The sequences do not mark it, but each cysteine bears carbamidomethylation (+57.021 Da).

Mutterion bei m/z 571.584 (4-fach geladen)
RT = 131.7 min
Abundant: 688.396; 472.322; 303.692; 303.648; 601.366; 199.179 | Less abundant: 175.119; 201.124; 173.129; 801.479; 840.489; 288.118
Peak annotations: 175.12 y(1) +R, 472.32 y(4) +AII, 601.37 y(5) +E, 688.40 y(6) +S, 801.48 y(7) +I, 840.49 b(7), 199.18 a(2), 173.13 int. IS-CO, 201.12 int. IS, 288.12 int. SEA
Candidate sequences:
1) LIDKIEQISITDLISEAIIR, 90%
Mods: none
Monoisotopic mass: 2282.3097 Da
Explained intensity: 79%
Protein match: Ribose-phosphate pyrophosphokinase 1 (prs1, Q8DWM2)
Measured neutral mass: 2282.307 Da

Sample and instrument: This sample is of Streptococcus mutans serotype C origin. Enzyme used for proteolysis: trypsin. The instrument in this experiment was Q Exactive HF.